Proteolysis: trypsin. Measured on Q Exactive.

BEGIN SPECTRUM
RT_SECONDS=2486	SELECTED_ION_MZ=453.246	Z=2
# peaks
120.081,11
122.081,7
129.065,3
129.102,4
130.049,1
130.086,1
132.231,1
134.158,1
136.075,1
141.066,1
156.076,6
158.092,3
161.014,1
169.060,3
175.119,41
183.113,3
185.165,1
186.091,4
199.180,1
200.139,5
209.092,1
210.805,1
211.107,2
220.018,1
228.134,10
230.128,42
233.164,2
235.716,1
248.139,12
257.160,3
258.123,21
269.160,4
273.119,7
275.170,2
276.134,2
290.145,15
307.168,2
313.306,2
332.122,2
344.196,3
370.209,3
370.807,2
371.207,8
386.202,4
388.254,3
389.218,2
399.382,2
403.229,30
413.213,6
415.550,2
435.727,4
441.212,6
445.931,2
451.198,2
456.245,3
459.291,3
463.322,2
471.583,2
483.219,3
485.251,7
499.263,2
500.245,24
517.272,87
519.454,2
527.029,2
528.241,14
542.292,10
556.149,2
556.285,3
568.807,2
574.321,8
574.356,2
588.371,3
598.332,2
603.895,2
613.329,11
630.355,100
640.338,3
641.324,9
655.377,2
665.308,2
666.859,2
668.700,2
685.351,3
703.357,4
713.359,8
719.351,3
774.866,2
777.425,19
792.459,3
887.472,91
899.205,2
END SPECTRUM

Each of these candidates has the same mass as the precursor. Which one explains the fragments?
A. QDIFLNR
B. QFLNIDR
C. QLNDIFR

QFLNIDR (B).

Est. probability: 99%
Identified fragments:
| m/z | ion |
|---|---|
| 120.081 | imm(F) |
| 158.092 | y1-17 |
| 175.119 | y1 |
| 200.139 | int(LN-28) |
| 228.134 | int(LN) |
| 248.139 | a2 |
| 258.123 | b2-18 |
| 273.119 | y2-17 |
| 276.134 | b2 |
| 290.145 | y2 |
| 307.168 | y5-17^2 |
| 371.207 | b3-18 |
| 386.202 | y3-17 |
| 389.218 | b3 |
| 403.229 | y3 |
| 456.245 | int(LNID) |
| 485.251 | b4-18 |
| 499.263 | y4-18 |
| 500.245 | y4-17 |
| 517.272 | y4 |
| 598.332 | b5-18 |
| 613.329 | y5-17 |
| 630.355 | y5 |
| 713.359 | b6-18 |
| 777.425 | y6 |